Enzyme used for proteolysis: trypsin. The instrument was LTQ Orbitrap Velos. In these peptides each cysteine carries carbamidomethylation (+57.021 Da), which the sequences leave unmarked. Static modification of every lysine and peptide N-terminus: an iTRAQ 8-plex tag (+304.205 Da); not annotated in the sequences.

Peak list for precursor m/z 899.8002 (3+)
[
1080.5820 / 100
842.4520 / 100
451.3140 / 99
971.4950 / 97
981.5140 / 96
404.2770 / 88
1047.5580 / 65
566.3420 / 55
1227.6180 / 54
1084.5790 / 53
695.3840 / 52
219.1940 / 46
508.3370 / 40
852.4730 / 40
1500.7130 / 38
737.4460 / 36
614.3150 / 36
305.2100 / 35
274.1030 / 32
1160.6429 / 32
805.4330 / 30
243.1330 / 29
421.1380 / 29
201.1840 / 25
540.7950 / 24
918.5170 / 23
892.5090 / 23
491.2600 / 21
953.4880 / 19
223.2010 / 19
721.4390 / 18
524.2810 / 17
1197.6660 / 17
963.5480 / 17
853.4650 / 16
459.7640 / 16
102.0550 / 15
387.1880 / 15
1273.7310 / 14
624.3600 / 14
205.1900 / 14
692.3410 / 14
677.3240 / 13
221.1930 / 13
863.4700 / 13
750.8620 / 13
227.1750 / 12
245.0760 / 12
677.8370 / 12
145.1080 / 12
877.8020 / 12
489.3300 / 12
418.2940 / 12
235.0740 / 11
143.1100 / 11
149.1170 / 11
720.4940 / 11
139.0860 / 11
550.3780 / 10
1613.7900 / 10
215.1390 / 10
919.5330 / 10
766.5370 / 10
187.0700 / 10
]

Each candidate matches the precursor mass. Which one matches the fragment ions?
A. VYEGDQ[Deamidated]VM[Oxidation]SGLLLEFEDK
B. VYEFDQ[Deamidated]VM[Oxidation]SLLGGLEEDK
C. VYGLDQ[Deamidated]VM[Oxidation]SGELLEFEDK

Selected: C, VYGLDQ[Deamidated]VM[Oxidation]SGELLEFEDK.

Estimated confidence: very strong, 99%
Explained peaks:
451.3140: y1
566.3420: y2
695.3840: y3
842.4520: y4
971.4950: y5
1084.5790: y6
1197.6660: y7
404.2770: b1
624.3600: b3
737.4460: b4
852.4730: b5
981.5140: b6
1080.5820: b7
1227.6180: b8
1500.7130: b11
1613.7900: b12
953.4880: y5-H2O
187.0700: int. GE
215.1390: int. EL-CO
227.1750: int. LL
235.0740: int. M[Oxidation]S
243.1330: int. EL
245.0760: int. DQ[Deamidated]
274.1030: int. SGE
387.1880: int. SGEL
421.1380: int. M[Oxidation]SGE
102.0550: E immonium
305.2100: whole tag